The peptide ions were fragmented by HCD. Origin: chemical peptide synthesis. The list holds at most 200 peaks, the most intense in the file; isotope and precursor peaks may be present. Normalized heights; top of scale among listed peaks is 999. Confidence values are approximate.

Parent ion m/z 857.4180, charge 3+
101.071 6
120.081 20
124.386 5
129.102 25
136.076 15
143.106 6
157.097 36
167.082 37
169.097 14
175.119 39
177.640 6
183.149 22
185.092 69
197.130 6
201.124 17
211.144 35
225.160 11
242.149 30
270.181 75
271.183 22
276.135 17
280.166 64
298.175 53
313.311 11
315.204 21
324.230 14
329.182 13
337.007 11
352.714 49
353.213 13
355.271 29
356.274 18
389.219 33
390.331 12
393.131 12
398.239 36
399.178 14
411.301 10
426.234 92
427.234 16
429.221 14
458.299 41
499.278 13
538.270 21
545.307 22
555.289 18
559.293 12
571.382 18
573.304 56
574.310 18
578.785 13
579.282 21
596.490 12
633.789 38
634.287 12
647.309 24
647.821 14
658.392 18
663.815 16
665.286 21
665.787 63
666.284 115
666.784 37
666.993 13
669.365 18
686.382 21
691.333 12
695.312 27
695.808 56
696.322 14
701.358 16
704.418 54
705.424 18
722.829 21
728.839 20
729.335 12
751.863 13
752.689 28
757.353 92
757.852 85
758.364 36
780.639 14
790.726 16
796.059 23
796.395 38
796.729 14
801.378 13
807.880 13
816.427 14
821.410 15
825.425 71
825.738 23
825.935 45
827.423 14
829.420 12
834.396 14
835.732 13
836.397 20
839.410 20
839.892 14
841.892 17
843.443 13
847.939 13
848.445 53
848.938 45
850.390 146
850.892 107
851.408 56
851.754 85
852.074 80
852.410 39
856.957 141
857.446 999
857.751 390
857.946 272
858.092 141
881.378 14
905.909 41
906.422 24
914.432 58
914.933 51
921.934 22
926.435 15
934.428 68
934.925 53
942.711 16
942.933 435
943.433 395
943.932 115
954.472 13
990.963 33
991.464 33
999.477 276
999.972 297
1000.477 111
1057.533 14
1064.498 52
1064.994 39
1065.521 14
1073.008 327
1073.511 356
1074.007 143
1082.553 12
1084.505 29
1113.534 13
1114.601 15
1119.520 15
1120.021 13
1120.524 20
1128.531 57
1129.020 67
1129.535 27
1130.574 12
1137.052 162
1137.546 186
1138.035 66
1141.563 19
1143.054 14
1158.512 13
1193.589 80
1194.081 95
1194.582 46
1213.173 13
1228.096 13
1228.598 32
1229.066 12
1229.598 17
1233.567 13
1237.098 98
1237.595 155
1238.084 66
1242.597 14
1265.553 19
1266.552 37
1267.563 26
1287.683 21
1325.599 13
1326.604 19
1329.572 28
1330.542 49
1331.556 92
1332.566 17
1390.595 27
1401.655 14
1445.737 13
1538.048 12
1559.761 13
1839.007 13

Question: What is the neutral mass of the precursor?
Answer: 2569.232 Da, where the mass equals 3 times (m/z − 1.00728).

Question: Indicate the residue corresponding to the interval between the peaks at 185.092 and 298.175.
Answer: The spacing of 113.083 matches leucine or isoleucine (L/I), whose residue mass is 113.084.

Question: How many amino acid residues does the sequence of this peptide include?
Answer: Residues: 20.

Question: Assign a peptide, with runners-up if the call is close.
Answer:
#1 PSLQFLGQWGYHC[Carbamidomethyl]YEPRIYR | 99%

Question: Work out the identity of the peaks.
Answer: y14^2+ (942.933); y14^2+ isotope (943.433); y16^2+ isotope (1073.511); y16^2+ (1073.008); y15^2+ isotope (999.972); y15^2+ (999.477); y17^2+ isotope (1137.546); y17^2+ (1137.052); y19^2+ isotope (1237.595); y12^2+ (850.390); y16^2+ 2nd isotope (1074.007); y14^2+ 2nd isotope (943.932); y15^2+ 2nd isotope (1000.477); y12^2+ isotope (850.892); y19^2+ (1237.098); y18^2+ isotope (1194.081); y11^2+ (757.353); b4 (426.234); precursor-17^3+ (851.754); y11^2+ isotope (757.852); y18^2+ (1193.589); a3 (270.181); b2 (185.092); y14-17^2+ (934.428); b3-18 (280.166); y13^2+ (914.432); y17-17^2+ (1128.531); precursor-18^3+ (851.408); b5 (573.304); y5 (704.418); b3 (298.175); y14-17^2+ isotope (934.925); y16-17^2+ (1064.498); y13^2+ isotope (914.933); y5^2+ (352.714); y18^2+ 2nd isotope (1194.582); y13-17^2+ (905.909); y16-17^2+ isotope (1064.994); y1 (175.119); y18^3+ isotope (796.395); b2-18 (167.082); y17^3+ (758.364); a4 (398.239); a2 (157.097); internal LQF (389.219); y15-17^2+ isotope (991.464); y15-17^2+ (990.963); y19-17^2+ (1228.598); internal LQ (242.149); y9^2+ (647.309); y18^3+ (796.059); a5 (545.307); a3 isotope (271.183); b6 (686.382); y10^2+ (728.839); imm F (120.081); y5 isotope (705.424); b6-17 (669.365); b5 isotope (574.310); a6 (658.392); b5-18 (555.289); y12-17^2+ (841.892); internal QF (276.135); internal SL (201.124); b4 isotope (427.234); imm Y (136.076); y6-17 (816.427); b9 (1057.533); y18^3+ 2nd isotope (796.729); internal SLQ (329.182); y8^2+ (578.785); y19-18^2+ (1228.096); y5^2+ isotope (353.213); y10^2+ isotope (729.335); imm Q (101.071)